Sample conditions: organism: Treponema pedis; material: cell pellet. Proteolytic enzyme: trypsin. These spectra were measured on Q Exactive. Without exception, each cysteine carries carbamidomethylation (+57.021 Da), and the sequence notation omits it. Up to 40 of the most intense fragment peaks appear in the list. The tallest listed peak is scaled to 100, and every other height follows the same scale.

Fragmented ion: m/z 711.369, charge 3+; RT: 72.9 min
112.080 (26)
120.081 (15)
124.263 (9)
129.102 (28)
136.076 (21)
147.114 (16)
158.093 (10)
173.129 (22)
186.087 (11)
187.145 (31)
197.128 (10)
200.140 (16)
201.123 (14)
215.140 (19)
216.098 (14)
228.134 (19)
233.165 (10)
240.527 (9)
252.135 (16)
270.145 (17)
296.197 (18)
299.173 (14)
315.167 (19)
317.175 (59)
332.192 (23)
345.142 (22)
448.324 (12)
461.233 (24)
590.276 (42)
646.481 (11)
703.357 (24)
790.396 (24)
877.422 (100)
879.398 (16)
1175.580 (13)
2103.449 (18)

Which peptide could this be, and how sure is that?
LTVSQEWINALSSIEENAK, 99%

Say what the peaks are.
y8: 877.422
y5: 590.276
a2: 187.145
y1-H2O: 129.102
y6: 703.357
y7: 790.396
y4: 461.233
y3: 332.192
int. SQE: 345.142
y3-NH3: 315.167
b2: 215.140
int. IN: 228.134
b3-H2O: 296.197
y2-H2O: 200.140
y1: 147.114
int. SQ: 216.098
int. INA: 299.173
y2-NH3: 201.123
y11: 1175.580
int. NA: 186.087
b2-H2O: 197.128
int. NA-CO: 158.093

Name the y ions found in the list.
y1, y3, y4, y5, y6, y7, y8 and y11.

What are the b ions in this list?
b2.

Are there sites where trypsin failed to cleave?
None.

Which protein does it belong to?
Band 7 protein (TPE_0773, S6A861, Treponema pedis), residues 249 to 267.